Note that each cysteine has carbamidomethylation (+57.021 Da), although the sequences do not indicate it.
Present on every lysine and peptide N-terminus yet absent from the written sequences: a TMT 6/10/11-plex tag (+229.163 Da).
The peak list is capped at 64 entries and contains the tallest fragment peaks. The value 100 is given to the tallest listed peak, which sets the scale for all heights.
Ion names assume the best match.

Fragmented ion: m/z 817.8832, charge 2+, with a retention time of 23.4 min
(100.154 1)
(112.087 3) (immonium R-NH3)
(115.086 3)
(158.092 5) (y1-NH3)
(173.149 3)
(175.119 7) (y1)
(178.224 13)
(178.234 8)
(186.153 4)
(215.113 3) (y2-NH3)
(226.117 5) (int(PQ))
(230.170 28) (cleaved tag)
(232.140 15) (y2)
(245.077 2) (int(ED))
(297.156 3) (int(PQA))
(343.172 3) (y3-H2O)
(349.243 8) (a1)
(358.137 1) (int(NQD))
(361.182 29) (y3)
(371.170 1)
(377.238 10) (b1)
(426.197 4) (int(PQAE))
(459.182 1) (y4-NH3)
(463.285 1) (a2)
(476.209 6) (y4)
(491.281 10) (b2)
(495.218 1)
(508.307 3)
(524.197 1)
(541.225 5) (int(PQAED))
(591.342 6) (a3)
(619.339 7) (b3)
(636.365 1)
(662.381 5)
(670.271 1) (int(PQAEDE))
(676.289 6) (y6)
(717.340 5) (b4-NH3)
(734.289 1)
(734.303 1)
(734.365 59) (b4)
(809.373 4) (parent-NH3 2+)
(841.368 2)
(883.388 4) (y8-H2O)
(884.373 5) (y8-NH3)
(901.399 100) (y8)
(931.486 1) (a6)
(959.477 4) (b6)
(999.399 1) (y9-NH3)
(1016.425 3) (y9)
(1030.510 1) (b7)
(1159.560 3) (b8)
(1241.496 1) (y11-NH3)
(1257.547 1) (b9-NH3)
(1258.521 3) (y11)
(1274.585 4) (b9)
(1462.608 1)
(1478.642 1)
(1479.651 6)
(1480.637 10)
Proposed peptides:
1) FNQDPQAEDEGR: 0.99
Mods: only the fixed ones | Precursor mass error: -1.0 ppm | Bond coverage: 10 of 11 | Taxon: Rattus norvegicus | Neutral mass: 1633.752 Da | Order not shown by the fragments: P5-Q6

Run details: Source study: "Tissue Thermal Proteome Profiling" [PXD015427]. Species: Rattus norvegicus. The peptides result from digestion with trypsin. Spectra from Q Exactive, fragmentation method HCD.